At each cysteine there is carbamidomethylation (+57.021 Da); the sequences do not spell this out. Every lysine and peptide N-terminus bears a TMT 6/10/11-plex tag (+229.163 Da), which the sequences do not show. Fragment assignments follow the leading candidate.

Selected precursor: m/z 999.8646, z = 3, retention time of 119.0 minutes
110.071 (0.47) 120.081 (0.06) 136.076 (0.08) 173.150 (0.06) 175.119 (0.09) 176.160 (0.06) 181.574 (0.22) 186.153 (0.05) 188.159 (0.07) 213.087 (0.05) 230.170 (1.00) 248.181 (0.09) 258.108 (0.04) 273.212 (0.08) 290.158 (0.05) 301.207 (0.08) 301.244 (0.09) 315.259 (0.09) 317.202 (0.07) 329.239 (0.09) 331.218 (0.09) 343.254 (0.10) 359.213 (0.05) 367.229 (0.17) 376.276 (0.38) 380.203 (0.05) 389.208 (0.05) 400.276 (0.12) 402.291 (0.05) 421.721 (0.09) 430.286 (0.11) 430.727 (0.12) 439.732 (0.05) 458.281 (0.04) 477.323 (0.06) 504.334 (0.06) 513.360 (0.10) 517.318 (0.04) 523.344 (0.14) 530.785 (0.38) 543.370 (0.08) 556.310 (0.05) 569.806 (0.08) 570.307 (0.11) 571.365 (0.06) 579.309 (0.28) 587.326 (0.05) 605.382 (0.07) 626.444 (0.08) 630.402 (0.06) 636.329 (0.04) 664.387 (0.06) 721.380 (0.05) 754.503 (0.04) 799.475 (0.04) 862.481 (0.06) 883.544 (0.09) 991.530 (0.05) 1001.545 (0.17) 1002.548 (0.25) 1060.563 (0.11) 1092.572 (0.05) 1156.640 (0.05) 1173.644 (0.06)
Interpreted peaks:
376.276	y1 +K
477.323	y2 +T
301.207	b1 +A
400.276	b2 +V
513.360	b3 +I
626.444	b4 +I
754.503	b5 +Q
883.544	b6 +E
1156.640	y8-CH4SO
273.212	a1
110.071	immonium H
230.170	intact tag
Plausible peptides: {"AVIIQELENQHLCPEQM(+15.99)LETK": "probable"}
Modified residues: oxidation on M17; Theoretical neutral mass: 2996.5717 Da; Error: +0.1 ppm; Matched intensity: 35%; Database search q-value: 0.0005; Source protein: Thrombospondin type-1 domain-containing protein 7A (Thsd7a, Q69ZU6)

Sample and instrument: Source organism: Mus musculus. Conditions of this sample: strain: C57BL/6J background; material: hippocampus; time: postnatal day 20; extract: total proteome (phospho-enrichment flow-through), high-pH reversed-phase fraction; tmt mix: 5 control and 5 Ndr1/2 double knockout hippocampi; fraction: high-pH fraction 4. Protease for the digest: trypsin. MS/MS on Orbitrap Eclipse, fragmentation by HCD.